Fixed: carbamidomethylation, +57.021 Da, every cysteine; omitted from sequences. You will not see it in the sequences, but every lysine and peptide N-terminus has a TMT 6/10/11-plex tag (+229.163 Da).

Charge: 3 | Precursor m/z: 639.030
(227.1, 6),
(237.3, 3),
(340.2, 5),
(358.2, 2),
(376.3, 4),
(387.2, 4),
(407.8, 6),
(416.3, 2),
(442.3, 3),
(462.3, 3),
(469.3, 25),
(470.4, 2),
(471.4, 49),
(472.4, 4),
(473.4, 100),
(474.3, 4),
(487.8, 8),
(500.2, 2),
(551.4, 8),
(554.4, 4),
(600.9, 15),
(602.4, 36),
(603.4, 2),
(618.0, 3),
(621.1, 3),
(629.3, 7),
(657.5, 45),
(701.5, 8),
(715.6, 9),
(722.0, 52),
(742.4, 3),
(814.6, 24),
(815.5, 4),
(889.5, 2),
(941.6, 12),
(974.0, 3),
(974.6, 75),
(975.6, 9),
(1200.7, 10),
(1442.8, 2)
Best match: PNIFLCPEIEPK
Assignment confidence: very strong
PTMs: only the fixed ones; Chemical formula: C83[13C]8H145N17[15N]2O23S; Monoisotopic mass: 1914.0691 Da; Neutral mass: 1914.068 Da; Residues the ladder does not order: P1-I3, P7-E8
Fragment annotation: 376.3 -> y1 +K; 473.4 -> y2 +P; 237.3 -> y2++; 602.4 -> y3 +E; 715.6 -> y4 +I; 941.6 -> y6 +PE; 471.4 -> y6++; 551.4 -> y7++ +C; 554.4 -> b3 +PNI; 701.5 -> b4 +F; 814.6 -> b5 +L; 407.8 -> b5++; 974.6 -> b6 +C; 487.8 -> b6++; 1200.7 -> b8 +PE; 600.9 -> b8++; 657.5 -> b9++ +I; 1442.8 -> b10 +E; 722.0 -> b10++; 462.3 -> y6-H2O++; 474.3 -> y2 iso1; 603.4 -> y3 iso1; 815.5 -> b5 iso1; 975.6 -> b6 iso1

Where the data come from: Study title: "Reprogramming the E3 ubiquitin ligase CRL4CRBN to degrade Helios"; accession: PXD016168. The analysed material came from Homo sapiens. The sample: run type: fraction series; strain: Jurkat; material: cells; health: T-cell acute lymphoblastic leukemia cell line; time: 4 hours; tmt channels: vehicle (DMSO) x3, ALV1 1 µM, ALV2 1 µM; fraction: 14. Proteins were subjected to digestion with trypsin. Instrument used: Orbitrap Fusion Lumos. Fragmentation used: CID. Low-resolution MS/MS; allow 0.5 m/z on fragment masses.